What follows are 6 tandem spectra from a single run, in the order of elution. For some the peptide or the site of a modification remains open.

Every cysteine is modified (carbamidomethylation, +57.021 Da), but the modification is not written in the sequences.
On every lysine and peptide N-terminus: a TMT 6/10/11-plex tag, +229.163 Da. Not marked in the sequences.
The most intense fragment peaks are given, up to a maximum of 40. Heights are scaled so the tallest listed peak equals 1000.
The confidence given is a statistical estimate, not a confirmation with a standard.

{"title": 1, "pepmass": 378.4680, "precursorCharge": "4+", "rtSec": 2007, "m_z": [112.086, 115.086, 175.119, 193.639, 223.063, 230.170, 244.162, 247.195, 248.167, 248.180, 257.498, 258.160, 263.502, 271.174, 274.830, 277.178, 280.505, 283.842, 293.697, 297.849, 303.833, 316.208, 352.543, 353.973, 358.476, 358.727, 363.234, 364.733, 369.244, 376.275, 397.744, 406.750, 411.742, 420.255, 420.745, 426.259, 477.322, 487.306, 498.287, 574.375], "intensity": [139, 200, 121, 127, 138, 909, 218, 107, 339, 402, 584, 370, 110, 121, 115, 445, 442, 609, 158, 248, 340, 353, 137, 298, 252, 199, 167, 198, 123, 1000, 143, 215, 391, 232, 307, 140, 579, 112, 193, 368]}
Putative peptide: REVRS(+79.97)PTK
Chance of being right: 0.99
Fragment annotation:
y1: 376.275
y2: 477.322
y3: 574.375
b1 2+: 193.639
b2 2+: 258.160
b4 3+: 257.498
b2-NH3: 498.287
b5-H3PO4 2+: 420.255
prec-H3PO4 4+: 353.973
imm(R-NH3): 112.086
tag ion: 230.170

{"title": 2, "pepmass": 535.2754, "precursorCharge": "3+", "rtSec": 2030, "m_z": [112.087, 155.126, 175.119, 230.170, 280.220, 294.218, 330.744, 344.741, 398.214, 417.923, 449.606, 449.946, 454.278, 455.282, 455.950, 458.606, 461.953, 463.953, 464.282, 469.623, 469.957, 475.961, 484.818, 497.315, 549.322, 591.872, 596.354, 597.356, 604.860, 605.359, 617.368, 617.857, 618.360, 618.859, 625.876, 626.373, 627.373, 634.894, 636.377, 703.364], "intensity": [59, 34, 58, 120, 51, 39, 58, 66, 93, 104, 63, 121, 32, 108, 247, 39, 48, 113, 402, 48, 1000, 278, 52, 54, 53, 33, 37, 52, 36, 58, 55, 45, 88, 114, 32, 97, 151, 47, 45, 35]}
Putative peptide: KTPS(+79.97)RPGS(+79.97)R
Chance of being right: 0.50
Other candidates: KT(+79.97)PSRPGS(+79.97)R (0.30); KT(+79.97)PS(+79.97)RPGSR (0.10)
These differ only in where the modification sits.
Fragment annotation (first sequence):
y1: 175.119
b1 2+: 294.218
b2 2+: 344.741
y4-H3PO4: 398.214
imm(R-NH3): 112.087
tag ion: 230.170

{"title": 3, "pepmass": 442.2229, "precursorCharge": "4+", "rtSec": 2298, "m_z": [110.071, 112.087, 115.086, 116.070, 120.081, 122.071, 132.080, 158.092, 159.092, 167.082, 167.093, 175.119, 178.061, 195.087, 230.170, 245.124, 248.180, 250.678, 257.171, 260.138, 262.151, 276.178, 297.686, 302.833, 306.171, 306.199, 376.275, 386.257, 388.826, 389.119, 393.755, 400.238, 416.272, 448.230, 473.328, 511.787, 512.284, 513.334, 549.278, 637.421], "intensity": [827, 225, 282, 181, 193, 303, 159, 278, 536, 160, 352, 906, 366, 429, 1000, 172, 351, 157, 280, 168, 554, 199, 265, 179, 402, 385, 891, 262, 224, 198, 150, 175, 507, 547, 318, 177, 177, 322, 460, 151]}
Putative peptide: RRS(+79.97)PQEGPTWSR
Chance of being right: 0.99
Fragment annotation:
y1: 175.119
y2: 262.151
y3: 448.230
y4: 549.278
y1-NH3: 158.092
y2-NH3: 245.124
b3-H3PO4 2+: 306.199
b7-H3PO4 2+: 511.787
imm(R-NH3): 112.087
imm(W): 159.092
tag ion: 230.170
b7-H3PO4 2+ isotope: 512.284

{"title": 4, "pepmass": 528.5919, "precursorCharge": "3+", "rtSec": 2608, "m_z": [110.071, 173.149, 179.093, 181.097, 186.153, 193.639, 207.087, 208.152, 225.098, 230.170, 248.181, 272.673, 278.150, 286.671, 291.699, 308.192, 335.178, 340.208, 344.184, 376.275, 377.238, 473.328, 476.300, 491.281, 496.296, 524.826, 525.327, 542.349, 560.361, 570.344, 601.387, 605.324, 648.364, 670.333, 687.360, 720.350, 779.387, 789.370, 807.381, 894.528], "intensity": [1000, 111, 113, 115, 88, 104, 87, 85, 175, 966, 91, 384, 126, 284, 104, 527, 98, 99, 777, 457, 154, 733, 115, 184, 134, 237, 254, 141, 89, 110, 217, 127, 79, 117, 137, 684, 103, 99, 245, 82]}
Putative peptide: FNNDSHS(+79.97)PK
Chance of being right: 0.99
Fragment annotation:
y1: 376.275
y2: 473.328
b1: 377.238
b2: 491.281
b3: 605.324
b4: 720.350
b5: 807.381
y3-H3PO4: 542.349
y4-H3PO4 2+: 340.208
b5-H2O: 789.370
a5: 779.387
imm(H): 110.071
tag ion: 230.170

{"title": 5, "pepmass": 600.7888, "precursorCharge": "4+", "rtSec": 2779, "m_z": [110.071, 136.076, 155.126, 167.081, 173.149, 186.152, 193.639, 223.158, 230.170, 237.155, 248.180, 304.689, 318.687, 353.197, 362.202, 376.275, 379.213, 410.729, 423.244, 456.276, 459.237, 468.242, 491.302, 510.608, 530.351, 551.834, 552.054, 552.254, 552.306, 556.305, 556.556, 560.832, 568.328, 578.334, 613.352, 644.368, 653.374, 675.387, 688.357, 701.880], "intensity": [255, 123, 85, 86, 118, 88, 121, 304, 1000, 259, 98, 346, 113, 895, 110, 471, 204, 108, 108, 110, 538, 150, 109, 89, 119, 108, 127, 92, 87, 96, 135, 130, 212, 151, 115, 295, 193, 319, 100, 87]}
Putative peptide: RSYS(+79.97)PDGKES(+79.97)PSDK
Chance of being right: 0.90
Fragment annotation:
y1: 376.275
y2: 491.302
y3: 578.334
y4: 675.387
b1 2+: 193.639
b2 2+: 237.155
b3 2+: 318.687
y8-H3PO4 2+: 644.368
y9-H3PO4 2+: 701.880
b2-NH3: 456.276
b4-H3PO4 2+: 353.197
b6-H3PO4 2+: 459.237
imm(Y): 136.076
tag ion: 230.170

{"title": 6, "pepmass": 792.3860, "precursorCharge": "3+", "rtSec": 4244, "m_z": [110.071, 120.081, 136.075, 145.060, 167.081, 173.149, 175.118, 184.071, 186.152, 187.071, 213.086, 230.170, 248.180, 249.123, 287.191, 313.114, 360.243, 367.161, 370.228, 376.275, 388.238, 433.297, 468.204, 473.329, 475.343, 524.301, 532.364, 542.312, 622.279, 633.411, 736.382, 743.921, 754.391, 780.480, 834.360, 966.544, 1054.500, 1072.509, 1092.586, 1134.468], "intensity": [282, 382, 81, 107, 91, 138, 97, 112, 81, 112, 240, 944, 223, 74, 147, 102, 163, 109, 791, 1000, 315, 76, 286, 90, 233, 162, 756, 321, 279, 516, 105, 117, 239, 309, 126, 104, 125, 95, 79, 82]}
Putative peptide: GT(+79.97)PGPDSSGSLGSGEFTGVK
Chance of being right: 0.90
Fragment annotation:
y1: 376.275
y2: 475.343
y3: 532.364
y4: 633.411
y5: 780.480
y7: 966.544
b1: 287.191
b2: 468.204
b4: 622.279
b6: 834.360
y9-H2O: 1092.586
b2-H3PO4: 370.228
b4-H3PO4: 524.301
b6-H3PO4: 736.382
b10-H3PO4: 1054.500
b10-H2O: 1134.468
internal SG: 145.060
internal GE: 187.071
internal PD: 213.086
internal FT: 249.123
internal PGPD: 367.161
imm(F): 120.081
tag ion: 230.170

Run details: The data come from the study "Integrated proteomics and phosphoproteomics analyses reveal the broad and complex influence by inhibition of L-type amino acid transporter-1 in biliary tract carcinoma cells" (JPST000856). Taxonomy: Homo sapiens. Sample details: strain: HuCCT1; material: biliary tract cancer cells; extract: IMAC phosphopeptide enrichment. Proteins were digested with trypsin. Spectra were acquired on Q Exactive.